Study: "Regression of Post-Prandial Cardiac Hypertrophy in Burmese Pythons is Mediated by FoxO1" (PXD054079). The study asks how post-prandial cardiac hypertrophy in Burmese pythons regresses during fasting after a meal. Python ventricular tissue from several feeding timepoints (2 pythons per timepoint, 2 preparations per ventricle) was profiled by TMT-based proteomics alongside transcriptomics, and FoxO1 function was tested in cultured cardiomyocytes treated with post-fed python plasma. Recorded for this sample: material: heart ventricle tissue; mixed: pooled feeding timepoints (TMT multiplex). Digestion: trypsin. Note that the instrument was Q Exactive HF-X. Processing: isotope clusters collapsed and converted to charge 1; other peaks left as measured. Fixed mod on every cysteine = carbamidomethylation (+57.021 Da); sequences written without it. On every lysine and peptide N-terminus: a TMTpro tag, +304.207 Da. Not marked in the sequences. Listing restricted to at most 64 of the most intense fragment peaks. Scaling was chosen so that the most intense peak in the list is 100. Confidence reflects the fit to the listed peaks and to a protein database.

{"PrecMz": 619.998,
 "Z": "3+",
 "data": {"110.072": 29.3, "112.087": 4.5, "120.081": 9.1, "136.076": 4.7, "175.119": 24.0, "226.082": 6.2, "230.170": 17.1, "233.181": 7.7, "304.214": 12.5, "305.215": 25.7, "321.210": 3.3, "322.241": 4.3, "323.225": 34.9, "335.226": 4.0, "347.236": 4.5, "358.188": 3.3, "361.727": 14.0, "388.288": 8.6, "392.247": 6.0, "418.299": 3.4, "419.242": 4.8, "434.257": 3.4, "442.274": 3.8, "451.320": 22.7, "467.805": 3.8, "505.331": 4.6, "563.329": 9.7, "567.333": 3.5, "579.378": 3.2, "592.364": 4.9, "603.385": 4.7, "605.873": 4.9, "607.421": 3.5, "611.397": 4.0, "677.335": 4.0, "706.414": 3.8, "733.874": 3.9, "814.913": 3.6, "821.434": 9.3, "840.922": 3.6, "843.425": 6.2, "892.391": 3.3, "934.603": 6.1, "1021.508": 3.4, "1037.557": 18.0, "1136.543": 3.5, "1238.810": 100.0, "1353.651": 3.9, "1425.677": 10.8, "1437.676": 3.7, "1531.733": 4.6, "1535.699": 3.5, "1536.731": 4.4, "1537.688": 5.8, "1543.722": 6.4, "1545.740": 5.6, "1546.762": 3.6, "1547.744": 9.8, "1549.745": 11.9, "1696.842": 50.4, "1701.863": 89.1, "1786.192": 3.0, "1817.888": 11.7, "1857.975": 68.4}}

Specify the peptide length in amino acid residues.
Length: 11 residues.

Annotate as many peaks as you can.
precursor: 1857.975
whole tag: 305.215
y1: 451.320
y6: 1037.557
y3 2+: 361.727
y2 2+: 304.214
b5: 821.434
b1: 392.247
b3: 592.364
y4 2+: 419.242
b2: 505.331
immonium R-NH3: 112.087
y9 2+: 677.335
y9: 1353.651
y10 2+: 733.874
b4: 706.414
b8: 1136.543
y2: 607.421
b7: 1021.508

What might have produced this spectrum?
SLSNDAEDDRK
Match probability: 0.99
Alternative assignments: none in contention

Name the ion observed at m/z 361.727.
That peak, m/z 361.727, is y3 2+: the last 3 residues (DRK), charge 2+.